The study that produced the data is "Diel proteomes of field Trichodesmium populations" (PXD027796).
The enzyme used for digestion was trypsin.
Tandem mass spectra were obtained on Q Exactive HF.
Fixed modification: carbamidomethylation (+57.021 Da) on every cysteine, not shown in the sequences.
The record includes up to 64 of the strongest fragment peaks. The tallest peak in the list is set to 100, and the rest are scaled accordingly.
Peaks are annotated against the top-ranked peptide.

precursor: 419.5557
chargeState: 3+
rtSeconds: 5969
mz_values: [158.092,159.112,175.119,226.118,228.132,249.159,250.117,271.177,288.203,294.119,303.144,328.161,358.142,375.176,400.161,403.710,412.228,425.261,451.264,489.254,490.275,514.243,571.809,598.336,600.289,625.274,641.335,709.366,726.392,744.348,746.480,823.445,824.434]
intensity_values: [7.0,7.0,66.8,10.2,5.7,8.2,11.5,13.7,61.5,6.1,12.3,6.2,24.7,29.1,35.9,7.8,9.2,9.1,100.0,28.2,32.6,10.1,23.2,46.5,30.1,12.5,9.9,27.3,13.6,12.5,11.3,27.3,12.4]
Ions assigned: y1-NH3 = 158.09, y1 = 175.12, int. PQ = 226.12, a2 = 250.12, y2-NH3 = 271.18, y2 = 288.20, y6-NH3^2 = 403.71, y6^2 = 412.23, y3 = 451.26, y7^2 = 490.28, b4-NH3 = 514.24, y8^2 = 571.81, y4 = 598.34, y5-NH3 = 709.37, y5 = 726.39, y6 = 823.45
Peptide candidates:
* NYRPQFYIR (confidence 99%)
Chemical formula: C59H85N17O14
Calculated monoisotopic mass: 1255.6462 Da
Precursor mass error: -0.7 ppm
Bonds covered: 8 of 8
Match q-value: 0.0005
Peptide ends: one end was not made by the enzyme